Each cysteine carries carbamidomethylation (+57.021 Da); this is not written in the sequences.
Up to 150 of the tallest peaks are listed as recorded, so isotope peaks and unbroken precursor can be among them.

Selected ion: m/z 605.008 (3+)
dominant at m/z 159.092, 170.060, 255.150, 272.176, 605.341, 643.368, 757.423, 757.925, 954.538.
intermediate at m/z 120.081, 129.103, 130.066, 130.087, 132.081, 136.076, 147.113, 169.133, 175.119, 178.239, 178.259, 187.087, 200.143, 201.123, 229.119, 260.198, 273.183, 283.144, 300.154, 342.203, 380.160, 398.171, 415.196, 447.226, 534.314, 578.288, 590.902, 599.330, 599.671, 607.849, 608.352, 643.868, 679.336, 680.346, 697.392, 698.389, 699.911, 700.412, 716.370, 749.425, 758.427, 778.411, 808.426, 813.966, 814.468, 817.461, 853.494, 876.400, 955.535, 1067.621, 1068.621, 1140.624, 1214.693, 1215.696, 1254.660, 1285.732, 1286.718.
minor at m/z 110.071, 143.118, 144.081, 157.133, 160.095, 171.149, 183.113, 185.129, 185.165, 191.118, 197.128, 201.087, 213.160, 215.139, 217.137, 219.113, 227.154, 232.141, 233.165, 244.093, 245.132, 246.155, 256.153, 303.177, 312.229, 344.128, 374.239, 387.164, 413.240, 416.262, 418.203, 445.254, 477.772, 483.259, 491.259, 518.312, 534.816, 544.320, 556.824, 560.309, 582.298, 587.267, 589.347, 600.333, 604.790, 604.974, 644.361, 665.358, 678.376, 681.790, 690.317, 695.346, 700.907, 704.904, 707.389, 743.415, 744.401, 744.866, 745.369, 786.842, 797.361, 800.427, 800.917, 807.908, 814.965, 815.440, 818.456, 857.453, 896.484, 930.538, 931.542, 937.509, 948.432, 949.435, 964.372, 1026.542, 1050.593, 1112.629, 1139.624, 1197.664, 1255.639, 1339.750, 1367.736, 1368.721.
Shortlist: {"WLDLAFITRPPENLK": 0.99}
Calculated mass: 1811.9934 Da | Share of listed intensity explained: 57% | Cleavages seen: 12 of 14 | Measured neutral mass: 1812.002 Da
Peak identities: imm(F) 120.081, y1-H2O 129.103, y1-NH3 130.087, y1 147.113, int LA-CO 157.133, imm(W) 159.092, imm(W) 13C 160.095, int LA 185.129, int AF-CO 191.118, int IT-H2O 197.128, int LD-CO 201.123, int IT 215.139, int AF 219.113, int LD 229.119, int EN 244.093, y2 260.198, a2 272.176, int DLA 300.154, int LDL 342.203, y3 374.239, int LDLA 413.240, b3 415.196, int DLAF 447.226, y8^2 477.772, int FITR 518.312, y9^2 534.314, y9^2 13C 534.816, y10^2 607.849, y10^2 13C 608.352, y11^2 643.368, y11^2 13C 643.868, y6 697.392, y6 13C 698.389, y12^2 699.911, y12^2 13C 700.412, y13^2 757.423, y13^2 13C 757.925, y13^2 13C2 758.427, y14^2 813.966, y14^2 13C 814.468, y14^2 13C2 814.965, y7 853.494, y8-NH3 937.509, y8 954.538, y8 13C 955.535, y9-NH3 1050.593, y9 1067.621, y9 13C 1068.621, y10-NH3 1197.664, y10 1214.693, y10 13C 1215.696, y11 1285.732

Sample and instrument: Sample origin: Moorella thermoacetica ATCC 39073. Recorded for this sample: strain: ATCC 39073. The digest was prepared with trypsin. Acquisition: HCD on Orbitrap Fusion Lumos.